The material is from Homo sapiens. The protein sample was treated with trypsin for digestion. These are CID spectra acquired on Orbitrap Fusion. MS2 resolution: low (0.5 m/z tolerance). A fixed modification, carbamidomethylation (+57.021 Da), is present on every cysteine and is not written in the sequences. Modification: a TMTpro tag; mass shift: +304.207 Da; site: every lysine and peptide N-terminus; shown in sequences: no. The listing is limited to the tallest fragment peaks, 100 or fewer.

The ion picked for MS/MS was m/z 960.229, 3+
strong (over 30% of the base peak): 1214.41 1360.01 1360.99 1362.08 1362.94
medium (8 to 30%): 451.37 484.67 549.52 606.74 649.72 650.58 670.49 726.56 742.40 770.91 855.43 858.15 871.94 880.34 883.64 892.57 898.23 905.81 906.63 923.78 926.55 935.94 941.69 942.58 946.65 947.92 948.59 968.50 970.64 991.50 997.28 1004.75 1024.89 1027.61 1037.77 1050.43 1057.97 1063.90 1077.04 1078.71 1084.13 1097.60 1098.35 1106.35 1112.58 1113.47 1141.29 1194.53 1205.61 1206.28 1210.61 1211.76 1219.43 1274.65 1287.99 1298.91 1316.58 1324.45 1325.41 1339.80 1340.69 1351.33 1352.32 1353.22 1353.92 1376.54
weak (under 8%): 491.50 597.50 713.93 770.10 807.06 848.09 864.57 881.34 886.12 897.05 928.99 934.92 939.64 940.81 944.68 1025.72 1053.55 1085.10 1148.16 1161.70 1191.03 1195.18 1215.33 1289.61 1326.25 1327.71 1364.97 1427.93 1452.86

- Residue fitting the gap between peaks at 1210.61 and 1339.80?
  Gap: 129.19 | Match: glutamate (E) | Residue mass: 129.04

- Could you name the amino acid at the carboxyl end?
  The residue is lysine (K).

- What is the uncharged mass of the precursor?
  Evaluating 3 × (m/z − 1.00728) gives 2877.665 Da.

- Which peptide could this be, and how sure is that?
  HGVQELEIELQSQLSKK (secure)

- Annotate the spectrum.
    451.37 y1
  549.52 b7++
  670.49 b9++
  713.93 y7++
  855.43 b5
  883.64 y2
  968.50 b6
  970.64 y3
  1097.60 b7
  1141.29 y14++
  1210.61 b8
  1211.76 y5
  1214.41 b16++
  1219.43 y16++
  1298.91 y6
  1339.80 b9
  1340.69 b9 M+1
  1452.86 b10

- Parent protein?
  Keratin, type I cytoskeletal 9 (KRT9, P35527), residues 375 to 391.

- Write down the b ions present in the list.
  b5, b6, b7, b8, b9, b10 and b16.

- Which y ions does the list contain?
  y1, y2, y3, y5, y6, y7, y14 and y16.